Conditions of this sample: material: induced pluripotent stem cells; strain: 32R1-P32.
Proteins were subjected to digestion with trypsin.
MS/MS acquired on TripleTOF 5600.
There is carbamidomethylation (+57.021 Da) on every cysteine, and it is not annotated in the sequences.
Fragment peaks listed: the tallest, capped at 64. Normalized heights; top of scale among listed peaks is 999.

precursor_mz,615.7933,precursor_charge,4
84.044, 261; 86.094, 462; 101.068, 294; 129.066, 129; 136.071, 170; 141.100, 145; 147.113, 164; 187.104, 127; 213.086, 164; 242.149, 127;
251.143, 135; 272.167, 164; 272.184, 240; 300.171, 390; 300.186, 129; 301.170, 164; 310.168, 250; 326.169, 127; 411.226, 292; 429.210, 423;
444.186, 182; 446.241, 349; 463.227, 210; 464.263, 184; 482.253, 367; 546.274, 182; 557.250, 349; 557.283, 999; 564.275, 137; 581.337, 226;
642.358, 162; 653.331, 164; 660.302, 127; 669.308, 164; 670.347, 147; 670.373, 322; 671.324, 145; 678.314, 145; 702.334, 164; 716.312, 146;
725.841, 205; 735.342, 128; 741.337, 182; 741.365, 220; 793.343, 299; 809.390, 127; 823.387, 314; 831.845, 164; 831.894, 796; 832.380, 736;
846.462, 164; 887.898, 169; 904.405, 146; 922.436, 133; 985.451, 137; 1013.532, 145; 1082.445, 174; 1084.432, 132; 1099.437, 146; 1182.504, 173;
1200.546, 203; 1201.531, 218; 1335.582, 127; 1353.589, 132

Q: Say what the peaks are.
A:
- 84.044: Imm-E-H2O
- 86.094: Imm-L/I
- 147.113: y1+
- 300.171: b2+
- 411.226: y3+
- 429.210: b3+
- 444.186: int(WEQ)
- 482.253: y4+
- 557.283: b4+
- 581.337: y5+
- 653.331: b5-NH3+
- 670.347: b5+
- 725.841: y12++
- 741.365: y6+
- 1082.445: y9-NH3+
- 1182.504: y10-H2O+

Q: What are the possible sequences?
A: IWEQIQPDLHTNDECVATYK, high, 99%

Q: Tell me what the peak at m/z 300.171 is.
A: mz=300.171; ion=b2+; description=the first 2 residues (IW), charge 1+